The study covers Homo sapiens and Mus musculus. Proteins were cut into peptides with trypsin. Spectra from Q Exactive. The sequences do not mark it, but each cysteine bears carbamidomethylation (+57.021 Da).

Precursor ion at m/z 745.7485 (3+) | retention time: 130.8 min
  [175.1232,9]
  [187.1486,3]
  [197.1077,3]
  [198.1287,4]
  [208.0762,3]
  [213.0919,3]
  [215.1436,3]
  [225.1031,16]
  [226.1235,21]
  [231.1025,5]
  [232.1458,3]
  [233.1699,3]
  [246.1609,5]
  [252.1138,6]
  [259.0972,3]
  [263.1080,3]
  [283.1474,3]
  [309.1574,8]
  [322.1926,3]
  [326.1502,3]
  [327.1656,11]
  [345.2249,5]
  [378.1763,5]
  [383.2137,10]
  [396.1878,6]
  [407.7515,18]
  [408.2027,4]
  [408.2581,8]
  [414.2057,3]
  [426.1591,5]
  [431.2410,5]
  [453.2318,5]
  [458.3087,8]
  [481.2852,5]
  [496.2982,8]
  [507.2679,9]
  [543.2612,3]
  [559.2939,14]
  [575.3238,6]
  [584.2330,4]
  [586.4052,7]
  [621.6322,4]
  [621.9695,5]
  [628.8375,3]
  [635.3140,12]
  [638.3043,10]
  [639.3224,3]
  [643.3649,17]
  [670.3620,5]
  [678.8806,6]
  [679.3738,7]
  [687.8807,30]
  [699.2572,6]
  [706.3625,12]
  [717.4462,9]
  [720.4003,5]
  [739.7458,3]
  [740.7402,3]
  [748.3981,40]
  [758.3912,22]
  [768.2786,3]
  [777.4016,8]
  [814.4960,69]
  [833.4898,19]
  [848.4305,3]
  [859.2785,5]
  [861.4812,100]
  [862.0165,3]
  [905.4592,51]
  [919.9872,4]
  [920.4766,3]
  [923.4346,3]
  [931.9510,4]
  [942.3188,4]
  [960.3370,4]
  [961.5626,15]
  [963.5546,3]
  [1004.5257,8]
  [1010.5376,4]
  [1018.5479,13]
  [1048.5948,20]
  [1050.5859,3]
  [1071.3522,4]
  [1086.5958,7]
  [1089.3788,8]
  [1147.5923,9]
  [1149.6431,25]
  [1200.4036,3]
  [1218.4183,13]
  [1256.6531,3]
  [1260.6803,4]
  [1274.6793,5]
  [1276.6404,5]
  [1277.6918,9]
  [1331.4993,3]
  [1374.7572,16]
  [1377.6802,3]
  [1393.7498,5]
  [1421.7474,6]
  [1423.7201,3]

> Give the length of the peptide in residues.
A total of 19 residues.

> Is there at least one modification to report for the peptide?
None to report.

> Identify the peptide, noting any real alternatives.
- YRDTVLLPQTSFPMKLLGR	99%

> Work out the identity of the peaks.
861.4812 -> b7+, 814.4960 -> y7+, 748.3981 -> b6+, 687.8807 -> y12++, 1149.6431 -> y10+, 1048.5948 -> y9+, 833.4898 -> a7+, 407.7515 -> y7++, 1374.7572 -> y12+, 961.5626 -> y8+, 635.3140 -> b5+, 327.1656 -> int(PQT), 1277.6918 -> y11+, 717.4462 -> y6+, 309.1574 -> b5-H2O++, 458.3087 -> y4+, 586.4052 -> y5+, 1086.5958 -> b9+, 679.3738 -> y12-NH3++, 575.3238 -> y10++, 1421.7474 -> b12+, 678.8806 -> y12-H2O++, 481.2852 -> y8++, 431.2410 -> b7++, 1274.6793 -> b11+, 720.4003 -> a6+, 1393.7498 -> a12+, 345.2249 -> y3+, 1260.6803 -> y11-NH3+, 1256.6531 -> b11-H2O+, 628.8375 -> b11-H2O++, 739.7458 -> p-H2O+++
Likely co-fragmented peptide: NHGVVMPDANKENTLNQLVGAAFGAAGQR/4 at m/z 745.63, with 507.2679 -> b5+, 559.2939 -> y6+, 638.3043 -> b6+, 706.3625 -> y7+, 777.4016 -> y8+, 848.4305 -> y9+, 905.4592 -> y10+, 1004.5257 -> y11+